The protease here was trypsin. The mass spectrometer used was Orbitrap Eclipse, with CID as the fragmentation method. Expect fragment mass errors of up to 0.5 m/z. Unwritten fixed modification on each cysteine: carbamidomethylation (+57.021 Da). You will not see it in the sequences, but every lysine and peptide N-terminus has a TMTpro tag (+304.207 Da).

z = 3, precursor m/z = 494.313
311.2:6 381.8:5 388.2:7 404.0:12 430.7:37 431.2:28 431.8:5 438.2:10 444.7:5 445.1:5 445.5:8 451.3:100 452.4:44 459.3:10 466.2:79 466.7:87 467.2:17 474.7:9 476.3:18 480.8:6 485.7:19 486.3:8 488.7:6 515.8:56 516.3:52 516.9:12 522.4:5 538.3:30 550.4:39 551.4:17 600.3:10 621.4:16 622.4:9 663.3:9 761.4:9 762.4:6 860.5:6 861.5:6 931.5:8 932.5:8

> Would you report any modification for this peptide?
The answer is no.

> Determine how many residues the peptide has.
Peptide length = 8 residues.

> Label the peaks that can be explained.
y1 +K at 451.3; y2 +V at 550.4; y3 +A at 621.4; y3^2+ at 311.2; b4 at 761.4; b5 +V at 860.5; b5^2+ at 430.7; b6 +A at 931.5; b6^2+ at 466.7; b7^2+ +V at 515.8; y2 13C at 551.4

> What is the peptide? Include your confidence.
LVDEVAVK
Confidence in the match: very high

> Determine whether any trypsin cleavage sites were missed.
There are none.

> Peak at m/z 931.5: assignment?
At m/z 931.5 the ion is b6, which denotes the first 6 residues (LVDEVA), charge 1+.

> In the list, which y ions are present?
y1, y2 and y3.